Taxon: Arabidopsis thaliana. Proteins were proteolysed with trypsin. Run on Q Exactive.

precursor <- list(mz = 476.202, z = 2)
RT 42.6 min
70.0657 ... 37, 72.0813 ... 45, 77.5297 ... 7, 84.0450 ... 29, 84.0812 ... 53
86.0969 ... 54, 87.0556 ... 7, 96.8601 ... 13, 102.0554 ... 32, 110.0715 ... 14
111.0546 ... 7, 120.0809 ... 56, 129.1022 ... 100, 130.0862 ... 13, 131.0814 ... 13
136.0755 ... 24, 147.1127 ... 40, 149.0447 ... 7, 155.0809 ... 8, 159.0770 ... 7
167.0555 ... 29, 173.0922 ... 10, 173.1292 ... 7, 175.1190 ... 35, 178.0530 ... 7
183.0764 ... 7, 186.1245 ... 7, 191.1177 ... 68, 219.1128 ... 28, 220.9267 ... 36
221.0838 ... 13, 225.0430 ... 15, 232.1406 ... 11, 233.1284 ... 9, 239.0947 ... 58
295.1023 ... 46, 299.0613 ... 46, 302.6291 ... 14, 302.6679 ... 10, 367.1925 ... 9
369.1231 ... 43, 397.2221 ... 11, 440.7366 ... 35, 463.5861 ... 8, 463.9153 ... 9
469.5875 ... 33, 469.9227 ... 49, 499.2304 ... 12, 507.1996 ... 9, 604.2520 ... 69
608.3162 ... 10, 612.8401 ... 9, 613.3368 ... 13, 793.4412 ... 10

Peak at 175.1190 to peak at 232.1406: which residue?
They sit 57.0216 apart, and that matches glycine (G) (residue mass 57.0215).

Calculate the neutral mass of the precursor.
950.389 Da, which is the difference m/z − 1.00728 multiplied by 2.

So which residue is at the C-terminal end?
Arginine (R)

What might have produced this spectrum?
AFEPC(cam)DGR
How sure: 0.95

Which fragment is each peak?
175.1190,y1
232.1406,y2
507.1996,y4
604.2520,y5
302.6291,y5^2+
219.1128,b2
191.1177,a2
70.0657,immonium P
84.0450,immonium E-18
102.0554,immonium E
120.0809,immonium F

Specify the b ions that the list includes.
b2.